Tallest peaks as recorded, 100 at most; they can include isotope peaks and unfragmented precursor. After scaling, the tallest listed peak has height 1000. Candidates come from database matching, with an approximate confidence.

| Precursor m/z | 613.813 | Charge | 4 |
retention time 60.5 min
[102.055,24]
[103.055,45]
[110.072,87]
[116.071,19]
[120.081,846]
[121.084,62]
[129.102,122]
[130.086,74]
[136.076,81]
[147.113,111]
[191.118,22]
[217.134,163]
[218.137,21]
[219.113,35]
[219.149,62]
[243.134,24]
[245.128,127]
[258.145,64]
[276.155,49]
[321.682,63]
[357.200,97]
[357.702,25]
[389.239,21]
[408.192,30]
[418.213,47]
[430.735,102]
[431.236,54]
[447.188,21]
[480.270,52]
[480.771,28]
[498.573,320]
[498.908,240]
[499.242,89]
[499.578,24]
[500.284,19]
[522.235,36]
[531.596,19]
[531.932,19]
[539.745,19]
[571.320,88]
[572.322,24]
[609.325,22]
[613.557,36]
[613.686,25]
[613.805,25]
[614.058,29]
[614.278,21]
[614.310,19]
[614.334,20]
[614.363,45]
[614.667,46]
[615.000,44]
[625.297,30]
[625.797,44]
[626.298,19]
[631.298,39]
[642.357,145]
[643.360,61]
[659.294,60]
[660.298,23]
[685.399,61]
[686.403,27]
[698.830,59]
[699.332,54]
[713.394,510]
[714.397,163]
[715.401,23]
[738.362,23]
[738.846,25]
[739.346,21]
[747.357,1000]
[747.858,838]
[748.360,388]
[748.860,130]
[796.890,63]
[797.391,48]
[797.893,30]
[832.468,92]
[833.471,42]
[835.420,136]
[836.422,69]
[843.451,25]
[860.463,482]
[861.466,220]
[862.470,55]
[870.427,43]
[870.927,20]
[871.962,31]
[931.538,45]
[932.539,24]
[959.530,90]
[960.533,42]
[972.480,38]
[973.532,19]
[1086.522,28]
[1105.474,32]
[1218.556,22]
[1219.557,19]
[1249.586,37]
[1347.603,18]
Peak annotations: 147.11 y1 +K, 276.16 y2 +E, 389.24 y3 +L, 609.33 y5 +GY, 738.36 y6 +E, 835.42 y7 +P, 418.21 y7++, 972.48 y8 +H, 1086.52 y9 +N, 1249.59 y10 +Y, 625.30 y10++, 698.83 y11++ +F, 747.36 y12++ +P, 498.57 y12+++, 796.89 y13++ +V, 531.60 y13+++, 870.43 y14++ +F, 500.28 b4, 571.32 b5 +A, 642.36 b6 +A, 321.68 b6++, 713.39 b7 +A, 357.20 b7++, 860.46 b8 +F, 430.74 b8++, 959.53 b9 +V, 480.27 b9++, 129.10 y1-H2O, 130.09 y1-NH3, 258.15 y2-H2O, 738.85 y12-NH3++, 191.12 b3-H2O++, 614.36 a6, 685.40 a7, 832.47 a8, 931.54 a9, 217.13 int PF-CO, 219.11 int AF, 243.13 int IE, 245.13 int PF, 408.19 int PFY, 447.19 int PEGY, 522.24 int PFYN, 659.29 int PFYNH, 102.06 imm. E, 110.07 imm. H, 120.08 imm. F, 136.08 imm. Y, 121.08 imm. F M+1, 218.14 int PF-CO M+1, 357.70 b7++ M+1, 431.24 b8++ M+1, 480.77 b9++ M+1, 498.91 y12+++ M+1, 499.24 y12+++ M+2, 499.58 y12+++ M+3, 531.93 y13+++ M+1, 572.32 b5 M+1, 625.80 y10++ M+1, 626.30 y10++ M+2, 643.36 b6 M+1, 660.30 int PFYNH M+1, 686.40 a7 M+1, 699.33 y11++ M+1, 714.40 b7 M+1, 715.40 b7 M+2, 739.35 y12-NH3++ M+1, 747.86 y12++ M+1, 748.36 y12++ M+2, 748.86 y12++ M+3, 797.39 y13++ M+1, 797.89 y13++ M+2, 833.47 a8 M+1, 836.42 y7 M+1, 861.47 b8 M+1, 862.47 b8 M+2, 870.93 y14++ M+1, 932.54 a9 M+1, 960.53 b9 M+1
Top hit: RIETAAAFVPFYNHPEGYLEK
Assignment confidence: 99%
Other possibilities: n/a
Mods: none
Theoretical neutral mass: 2451.2223 Da
Intensity explained: 93%
Bonds covered: 16 of 20
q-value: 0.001
From protein: Uncharacterized protein YqaR (yqaR, P45914)
Protein's organism: Bacillus subtilis
Observed mass: 2451.223 Da

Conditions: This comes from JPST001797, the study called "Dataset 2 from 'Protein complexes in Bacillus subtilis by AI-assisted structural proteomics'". The sample was sourced from Bacillus subtilis subsp. subtilis str. 168. The digesting enzyme was trypsin. Data acquired on Q Exactive HF.